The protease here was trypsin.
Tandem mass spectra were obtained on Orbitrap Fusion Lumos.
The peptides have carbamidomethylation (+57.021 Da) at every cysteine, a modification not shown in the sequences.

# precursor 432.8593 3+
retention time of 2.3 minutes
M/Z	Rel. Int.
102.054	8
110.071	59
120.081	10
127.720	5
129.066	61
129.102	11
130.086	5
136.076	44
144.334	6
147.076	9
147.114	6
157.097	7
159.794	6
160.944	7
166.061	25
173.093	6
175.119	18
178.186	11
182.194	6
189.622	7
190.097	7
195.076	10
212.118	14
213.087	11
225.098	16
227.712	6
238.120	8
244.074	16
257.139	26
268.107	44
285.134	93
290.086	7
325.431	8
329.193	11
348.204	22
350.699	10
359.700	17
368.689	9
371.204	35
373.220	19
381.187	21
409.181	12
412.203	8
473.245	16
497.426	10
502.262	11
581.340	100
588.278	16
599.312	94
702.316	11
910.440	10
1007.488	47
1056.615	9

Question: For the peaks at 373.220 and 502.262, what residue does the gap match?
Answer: The spacing of 129.042 matches glutamate (E), whose residue mass is 129.043.

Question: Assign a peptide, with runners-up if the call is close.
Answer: ECPSSHPEPTR 99%

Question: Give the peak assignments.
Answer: y5 at 599.312 | Imm-H at 110.071 | y9 at 1007.488 | y3 at 373.220 | y1 at 175.119 | internal PSSH at 409.181 | y4 at 502.262 | y8 at 910.440 | y6++ at 368.689 | a1 at 102.054 | y7++ at 412.203 | b2 at 290.086